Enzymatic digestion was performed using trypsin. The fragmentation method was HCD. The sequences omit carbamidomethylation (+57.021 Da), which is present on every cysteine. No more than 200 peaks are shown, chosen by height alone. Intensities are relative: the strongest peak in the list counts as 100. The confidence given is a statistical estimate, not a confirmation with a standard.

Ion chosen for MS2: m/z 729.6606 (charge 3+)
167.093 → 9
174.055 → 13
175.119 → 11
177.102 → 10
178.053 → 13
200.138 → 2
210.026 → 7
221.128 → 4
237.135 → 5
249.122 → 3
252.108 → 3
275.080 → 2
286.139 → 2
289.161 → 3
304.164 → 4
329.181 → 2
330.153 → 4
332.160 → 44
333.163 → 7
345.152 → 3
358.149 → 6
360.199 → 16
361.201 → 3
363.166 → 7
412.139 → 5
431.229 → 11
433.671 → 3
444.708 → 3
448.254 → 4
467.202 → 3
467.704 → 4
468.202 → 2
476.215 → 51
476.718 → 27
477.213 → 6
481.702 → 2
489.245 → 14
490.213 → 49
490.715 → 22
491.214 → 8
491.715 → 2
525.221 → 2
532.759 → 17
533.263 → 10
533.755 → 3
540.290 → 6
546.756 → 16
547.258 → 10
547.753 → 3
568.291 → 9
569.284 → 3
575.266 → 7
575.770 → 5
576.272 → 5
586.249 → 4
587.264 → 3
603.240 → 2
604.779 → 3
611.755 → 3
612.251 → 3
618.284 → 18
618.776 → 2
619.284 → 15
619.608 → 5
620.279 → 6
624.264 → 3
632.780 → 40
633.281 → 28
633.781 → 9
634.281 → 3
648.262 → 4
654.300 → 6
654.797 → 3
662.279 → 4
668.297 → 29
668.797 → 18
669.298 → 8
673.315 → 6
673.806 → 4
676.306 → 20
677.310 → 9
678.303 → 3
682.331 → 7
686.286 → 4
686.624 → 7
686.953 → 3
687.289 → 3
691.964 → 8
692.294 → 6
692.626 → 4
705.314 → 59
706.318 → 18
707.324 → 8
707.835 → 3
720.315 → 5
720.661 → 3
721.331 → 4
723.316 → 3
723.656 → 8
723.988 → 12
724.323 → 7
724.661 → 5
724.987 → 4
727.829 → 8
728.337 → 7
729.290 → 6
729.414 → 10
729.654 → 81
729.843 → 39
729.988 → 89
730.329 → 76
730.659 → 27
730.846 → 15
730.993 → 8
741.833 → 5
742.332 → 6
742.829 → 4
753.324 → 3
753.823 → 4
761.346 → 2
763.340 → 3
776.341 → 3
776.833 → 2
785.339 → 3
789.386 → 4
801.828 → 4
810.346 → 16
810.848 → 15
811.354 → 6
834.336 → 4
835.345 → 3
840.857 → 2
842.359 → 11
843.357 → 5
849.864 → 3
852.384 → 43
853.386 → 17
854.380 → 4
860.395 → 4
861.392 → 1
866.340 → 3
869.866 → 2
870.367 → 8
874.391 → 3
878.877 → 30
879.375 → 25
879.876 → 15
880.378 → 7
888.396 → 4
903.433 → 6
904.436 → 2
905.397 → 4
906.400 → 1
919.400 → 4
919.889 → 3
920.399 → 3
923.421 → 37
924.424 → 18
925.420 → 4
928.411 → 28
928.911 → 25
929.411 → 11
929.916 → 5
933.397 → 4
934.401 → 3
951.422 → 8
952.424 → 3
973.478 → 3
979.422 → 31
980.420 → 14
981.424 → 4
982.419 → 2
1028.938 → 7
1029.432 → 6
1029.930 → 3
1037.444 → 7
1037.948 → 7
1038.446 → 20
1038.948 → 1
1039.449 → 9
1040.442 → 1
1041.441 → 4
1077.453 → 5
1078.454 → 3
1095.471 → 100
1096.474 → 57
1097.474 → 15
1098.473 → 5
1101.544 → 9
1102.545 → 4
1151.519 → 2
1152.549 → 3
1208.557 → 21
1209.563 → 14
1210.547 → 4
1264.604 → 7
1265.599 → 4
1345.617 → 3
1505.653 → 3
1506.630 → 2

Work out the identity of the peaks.
- y1+, 175.12
- y2+, 289.16
- y3+, 360.20
- y4+, 489.25
- y5+, 618.28
- y6+, 705.31
- y7+, 852.38
- y8+, 923.42
- y9+, 1038.45
- y10+, 1095.47
- y11+, 1208.56
- y11++, 604.78
- y12+, 1345.62
- y12++, 673.32
- y13+, 1505.65
- y13++, 753.32
- y14++, 810.35
- y15++, 878.88
- y15+++, 586.25
- y16++, 928.41
- y17++, 1037.44
- y17+++, 691.96
- b2+, 332.16
- b3+, 431.23
- b4+, 568.29
- b5+, 682.33
- b6+, 842.36
- b7+, 979.42
- b7++, 490.21
- b8++, 546.76
- b9++, 575.27
- b10++, 632.78
- b11++, 668.30
- b12++, 741.83
- b14++, 849.86
- y10-H2O+, 1077.45
- y14-NH3++, 801.83
- y15-H2O++, 869.87
- y15-NH3++, 870.37
- y16-H2O++, 919.40
- y16-NH3++, 919.89
- y17-NH3++, 1028.94
- b7-NH3++, 481.70
- b10-NH3++, 624.26
- b13-H2O++, 776.34
- b14-H2O++, 840.86
- a2+, 304.16
- a4+, 540.29
- a7+, 951.42
- prec-H2O+++, 723.66
- prec-NH3+++, 723.99
- int. VH, 237.14
- int. HN, 252.11
- int. NC, 275.08
- int. IGD, 286.14
- int. HNC, 412.14
- int. CHIG, 468.20
- int. NCHI, 525.22
- b2+ 13C, 333.16
- y3+ 13C, 361.20
- b7++ 13C, 490.72
- b7++ 13C2, 491.21
- b7++ 13C3, 491.72
- b8++ 13C, 547.26
- b9++ 13C, 575.77
- b9++ 13C2, 576.27
- b10++ 13C, 633.28
- b10++ 13C2, 633.78
- b10++ 13C3, 634.28
- b11++ 13C, 668.80
- b11++ 13C2, 669.30
- y17+++ 13C, 692.29
- y17+++ 13C2, 692.63
- y6+ 13C, 706.32
- y6+ 13C2, 707.32
- prec-NH3+++ 13C, 724.32
- prec-NH3+++ 13C2, 724.66
- b12++ 13C, 742.33
- b12++ 13C2, 742.83
- y13++ 13C, 753.82
- y14++ 13C, 810.85
- y14++ 13C2, 811.35
- b6+ 13C, 843.36
- y7+ 13C, 853.39
- y15++ 13C, 879.38
- y15++ 13C2, 879.88
- y15++ 13C3, 880.38
- y8+ 13C, 924.42
- y8+ 13C2, 925.42
- y16++ 13C, 928.91
- y16++ 13C2, 929.41
- y16++ 13C3, 929.92
- a7+ 13C, 952.42
- b7+ 13C, 980.42
- b7+ 13C2, 981.42
- b7+ 13C3, 982.42
- y17-NH3++ 13C, 1029.43
- y17-NH3++ 13C2, 1029.93
- y17++ 13C, 1037.95
- y9+ 13C, 1039.45
- y10-H2O+ 13C, 1078.45
- y10+ 13C, 1096.47
- y10+ 13C2, 1097.47
- y10+ 13C3, 1098.47
- y11+ 13C, 1209.56

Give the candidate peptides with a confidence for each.
IW(+31.99)VHNCHIGDAFSEEANR 0.90